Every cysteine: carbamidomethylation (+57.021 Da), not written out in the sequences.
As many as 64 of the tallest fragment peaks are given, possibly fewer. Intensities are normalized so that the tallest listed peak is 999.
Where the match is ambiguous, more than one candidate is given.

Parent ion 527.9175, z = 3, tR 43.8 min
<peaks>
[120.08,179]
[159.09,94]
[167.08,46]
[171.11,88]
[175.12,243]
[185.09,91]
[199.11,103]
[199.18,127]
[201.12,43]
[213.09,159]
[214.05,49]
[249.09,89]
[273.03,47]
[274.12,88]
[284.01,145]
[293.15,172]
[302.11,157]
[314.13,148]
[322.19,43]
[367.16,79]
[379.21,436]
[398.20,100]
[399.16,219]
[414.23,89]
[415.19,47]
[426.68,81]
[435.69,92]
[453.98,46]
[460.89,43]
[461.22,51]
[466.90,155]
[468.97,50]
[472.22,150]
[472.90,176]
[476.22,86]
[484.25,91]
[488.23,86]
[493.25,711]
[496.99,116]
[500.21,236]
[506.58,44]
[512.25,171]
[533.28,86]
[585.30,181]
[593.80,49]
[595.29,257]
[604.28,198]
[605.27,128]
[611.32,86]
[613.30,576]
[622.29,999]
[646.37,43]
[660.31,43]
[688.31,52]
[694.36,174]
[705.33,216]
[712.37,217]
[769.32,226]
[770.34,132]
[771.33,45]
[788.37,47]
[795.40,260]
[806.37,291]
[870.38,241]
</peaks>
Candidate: TPDWLVTM[Oxidation]ENGFR (99%)
Elemental formula: C70H104N18O22S; Precursor error: +0.8 ppm; Explained intensity: 78%; Bonds covered: 11 of 12; Taxon: Homo sapiens; Neutral mass: 1580.731 Da; Order not fixed by the main ion series: T1-P2
Ions assigned: 120.08 immonium F, 159.09 immonium W, 171.11 a2, 175.12 y1, 185.09 PD-CO internal, 199.11 b2, 201.12 VT internal, 213.09 PD internal, 249.09 TM[Oxidation] internal, 274.12 DW-CO internal, 302.11 DW internal, 314.13 b3, 322.19 y2, 379.21 y3, 399.16 PDW internal, 415.19 DWL internal, 426.68 y7-H2O²⁺, 435.69 y7²⁺, 472.22 a4, 476.22 y4-NH3, 493.25 y4, 500.21 b4, 506.58 parent-CH4SO³⁺, 512.25 PDWL internal, 585.30 a5, 595.29 b5-H2O, 604.28 y5-H2O, 605.27 y5-NH3, 611.32 PDWLV internal, 613.30 b5, 622.29 y5, 694.36 b6-H2O, 705.33 y6-CH4SO, 712.37 b6, 769.32 y6, 795.40 b7-H2O, 806.37 y7-CH4SO, 870.38 y7

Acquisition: Sample from Homo sapiens. The proteins were cleaved with trypsin. Spectra were acquired by HCD fragmentation.